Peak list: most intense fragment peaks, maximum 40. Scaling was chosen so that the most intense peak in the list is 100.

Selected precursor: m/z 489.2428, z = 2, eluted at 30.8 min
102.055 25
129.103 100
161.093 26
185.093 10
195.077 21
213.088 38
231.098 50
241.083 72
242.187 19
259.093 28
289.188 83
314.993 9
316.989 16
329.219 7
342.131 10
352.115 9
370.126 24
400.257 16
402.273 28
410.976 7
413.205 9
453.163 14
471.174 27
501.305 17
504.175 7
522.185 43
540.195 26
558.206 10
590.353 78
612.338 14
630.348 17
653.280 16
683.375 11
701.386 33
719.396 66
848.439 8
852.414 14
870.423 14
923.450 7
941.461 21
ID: EEETSIKAA [near certain]
Modifications: none
Mass error: -0.3 ppm
Intensity explained: 58%
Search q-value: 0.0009
Source protein: WD repeat-containing protein 46 (WDR46, O15213)
Residues: 139-147
Precursor neutral mass: 976.471 Da
Identified fragments:
102.055  a1
161.093  y2
231.098  a2
241.083  b2-H2O
242.187  int IK
259.093  b2
289.188  y3
329.219  int SIK
370.126  b3-H2O
400.257  int SIKA
402.273  y4
471.174  b4-H2O
558.206  b5-H2O
590.353  y6
701.386  y7-H2O
719.396  y7
848.439  y8
870.423  b8-H2O

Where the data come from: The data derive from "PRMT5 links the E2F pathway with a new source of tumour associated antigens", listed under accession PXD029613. The origin of the sample is Homo sapiens. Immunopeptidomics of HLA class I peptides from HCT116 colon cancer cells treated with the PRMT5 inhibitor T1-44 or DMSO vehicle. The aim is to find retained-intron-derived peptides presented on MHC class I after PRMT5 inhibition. Conditions of this sample: strain: HCT116; material: colon cancer cells. No digest: the peptides were measured without adding a protease. Spectra from Orbitrap Fusion Lumos.